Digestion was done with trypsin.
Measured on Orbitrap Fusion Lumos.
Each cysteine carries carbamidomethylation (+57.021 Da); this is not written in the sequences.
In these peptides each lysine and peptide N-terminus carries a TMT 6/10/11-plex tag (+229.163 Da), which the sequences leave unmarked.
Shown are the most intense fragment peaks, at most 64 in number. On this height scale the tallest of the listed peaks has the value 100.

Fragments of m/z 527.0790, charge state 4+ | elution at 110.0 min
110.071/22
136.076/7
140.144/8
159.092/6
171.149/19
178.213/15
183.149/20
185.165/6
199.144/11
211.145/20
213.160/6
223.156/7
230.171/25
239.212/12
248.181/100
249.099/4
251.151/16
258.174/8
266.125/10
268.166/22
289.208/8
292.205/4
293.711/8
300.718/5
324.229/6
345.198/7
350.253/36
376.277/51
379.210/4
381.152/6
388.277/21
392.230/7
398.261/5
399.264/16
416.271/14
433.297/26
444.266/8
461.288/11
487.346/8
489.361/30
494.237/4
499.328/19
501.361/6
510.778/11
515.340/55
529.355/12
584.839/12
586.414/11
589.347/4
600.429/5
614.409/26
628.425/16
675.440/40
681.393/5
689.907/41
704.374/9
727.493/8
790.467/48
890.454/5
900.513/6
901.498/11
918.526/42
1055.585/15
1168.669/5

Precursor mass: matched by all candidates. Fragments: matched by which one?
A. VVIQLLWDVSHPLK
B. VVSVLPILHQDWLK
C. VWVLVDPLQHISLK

B, peptide VVSVLPILHQDWLK. Matched b and y ions per candidate: 4 for A, 12 for B and 3 for C.

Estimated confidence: 0.90
Alternative assignments: VSVVLPILHQDWLK (0.10)
Fragment assignments under the best match:
| m/z | ion |
|---|---|
| 110.071 | imm. H |
| 159.092 | imm. W |
| 183.149 | internal-LP-CO |
| 185.165 | internal-VL-CO |
| 211.145 | internal-LP |
| 213.160 | internal-VL |
| 223.156 | internal-LH-CO |
| 230.171 | cleaved tag |
| 251.151 | internal-LH |
| 266.125 | internal-HQ |
| 324.229 | internal-LPI |
| 376.277 | y1 |
| 379.210 | internal-LHQ |
| 381.152 | internal-HQD |
| 399.264 | internal-VSVL |
| 461.288 | internal-PILH |
| 487.346 | a3 |
| 489.361 | y2 |
| 494.237 | internal-LHQD |
| 515.340 | b3 |
| 584.839 | y7++ |
| 586.414 | a4 |
| 589.347 | internal-PILHQ |
| 614.409 | b4 |
| 675.440 | y3 |
| 681.393 | y9-NH3++ |
| 689.907 | y9++ |
| 704.374 | internal-PILHQD |
| 727.493 | b5 |
| 790.467 | y4 |
| 900.513 | y5-H2O |
| 901.498 | y5-NH3 |
| 918.526 | y5 |
| 1055.585 | y6 |
| 1168.669 | y7 |